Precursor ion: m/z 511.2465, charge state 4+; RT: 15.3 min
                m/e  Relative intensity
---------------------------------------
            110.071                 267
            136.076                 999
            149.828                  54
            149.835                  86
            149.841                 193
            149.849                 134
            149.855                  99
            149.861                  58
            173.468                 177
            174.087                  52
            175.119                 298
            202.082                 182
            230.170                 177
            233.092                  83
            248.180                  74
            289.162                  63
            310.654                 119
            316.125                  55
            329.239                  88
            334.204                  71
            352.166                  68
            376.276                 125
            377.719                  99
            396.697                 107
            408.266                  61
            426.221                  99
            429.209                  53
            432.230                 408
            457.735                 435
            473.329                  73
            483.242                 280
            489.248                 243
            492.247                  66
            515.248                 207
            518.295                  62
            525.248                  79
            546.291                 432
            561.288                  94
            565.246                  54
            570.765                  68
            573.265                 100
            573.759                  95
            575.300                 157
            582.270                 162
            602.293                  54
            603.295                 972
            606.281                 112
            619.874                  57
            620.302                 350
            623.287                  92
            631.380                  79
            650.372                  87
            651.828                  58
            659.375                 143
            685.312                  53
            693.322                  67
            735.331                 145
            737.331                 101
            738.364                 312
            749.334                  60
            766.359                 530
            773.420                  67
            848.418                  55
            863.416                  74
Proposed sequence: no reliable match

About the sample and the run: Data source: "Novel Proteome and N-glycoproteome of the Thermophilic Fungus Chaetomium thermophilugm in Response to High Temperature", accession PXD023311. The sample comes from Thermochaetoides thermophila. Sample conditions: strain: CGMCC 3.17990; material: mycelium; medium: CCM medium; time: 3 days growth; temperature: 30, 50 and 55 °C mixed in one TMT set; fraction: 4. Digestion protease: trypsin. Acquired on Q Exactive Plus with HCD.